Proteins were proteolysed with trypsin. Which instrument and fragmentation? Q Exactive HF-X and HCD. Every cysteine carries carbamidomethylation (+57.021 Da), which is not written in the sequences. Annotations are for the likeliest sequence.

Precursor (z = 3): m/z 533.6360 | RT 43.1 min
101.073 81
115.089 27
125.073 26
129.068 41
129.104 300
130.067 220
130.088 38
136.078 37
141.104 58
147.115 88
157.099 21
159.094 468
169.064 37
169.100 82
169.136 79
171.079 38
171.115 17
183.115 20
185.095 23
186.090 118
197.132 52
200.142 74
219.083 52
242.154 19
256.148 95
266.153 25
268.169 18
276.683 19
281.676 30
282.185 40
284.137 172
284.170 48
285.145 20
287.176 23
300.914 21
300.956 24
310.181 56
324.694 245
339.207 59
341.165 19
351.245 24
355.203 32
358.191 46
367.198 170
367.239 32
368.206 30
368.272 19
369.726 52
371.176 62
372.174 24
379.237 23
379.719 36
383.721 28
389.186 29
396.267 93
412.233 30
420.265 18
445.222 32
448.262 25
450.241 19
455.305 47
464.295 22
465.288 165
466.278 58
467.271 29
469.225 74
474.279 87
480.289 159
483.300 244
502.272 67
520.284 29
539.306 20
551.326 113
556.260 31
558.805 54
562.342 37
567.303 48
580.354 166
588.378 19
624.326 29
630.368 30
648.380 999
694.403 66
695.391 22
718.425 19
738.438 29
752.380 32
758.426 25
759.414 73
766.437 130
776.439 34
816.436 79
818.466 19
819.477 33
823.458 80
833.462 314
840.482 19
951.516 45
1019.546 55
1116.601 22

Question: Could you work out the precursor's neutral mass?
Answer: The m/z less the proton mass (1.00728), all multiplied by 3, is 1597.886 Da.

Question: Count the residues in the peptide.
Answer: 15 amino acid residues.

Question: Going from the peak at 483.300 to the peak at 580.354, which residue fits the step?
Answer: The separation is 97.054, consistent with proline (P) at residue mass 97.053.

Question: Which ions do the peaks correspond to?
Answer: 147.115 [y1+] | 310.181 [y2+] | 480.289 [y4+] | 551.326 [y5+] | 648.380 [y6+] | 324.694 [y6++] | 776.439 [y7+] | 833.462 [y8+] | 1019.546 [y9+] | 1116.601 [y10+] | 558.805 [y10++] | 200.142 [b2+] | 396.267 [b4+] | 483.300 [b5+] | 242.154 [b5++] | 580.354 [b6+] | 766.437 [b7+] | 383.721 [b7++] | 823.458 [b8+] | 412.233 [b8++] | 951.516 [b9+] | 129.104 [y1-H2O+] | 130.088 [y1-NH3+] | 759.414 [y7-NH3+] | 816.436 [y8-NH3+] | 183.115 [b2-NH3+] | 379.237 [b4-NH3+] | 465.288 [b5-H2O+] | 562.342 [b6-H2O+] | 281.676 [b6-H2O++] | 368.272 [a4+] | 455.305 [a5+] | 738.438 [a7+] | 141.104 [internal AP-CO] | 157.099 [internal SP-CO] | 169.100 [internal AP] | 169.136 [internal PV-CO] | 171.115 [internal LG] | 185.095 [internal SP] | 186.090 [internal GQ] | 197.132 [internal PV] | 268.169 [internal APV] | 282.185 [internal PAL] | 339.207 [internal PALG] | 341.165 [internal PWG] | 355.203 [internal APVS] | 371.176 [internal SPW] | 372.174 [internal WGQ] | 469.225 [internal PWGQ] | 502.272 [internal PALGY] | 567.303 [internal PVSPW] | 624.326 [internal PVSPWG] | 101.073 [imm Q] | 136.078 [imm Y] | 159.094 [imm W]

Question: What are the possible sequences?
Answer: KAPVSPWGQPALGYK (99%)

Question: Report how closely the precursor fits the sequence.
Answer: Theoretical m/z 533.6278; mass error +15.3 ppm.

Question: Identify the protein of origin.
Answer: Large ribosomal subunit protein uL2 (rplB, A0A2R7ZTP0, Carnobacterium divergens), residues 244 to 258 (shared; other genes: 1).

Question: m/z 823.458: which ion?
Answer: m/z 823.458 is assigned as b8+, that is, the first 8 residues (KAPVSPWG), charge 1+.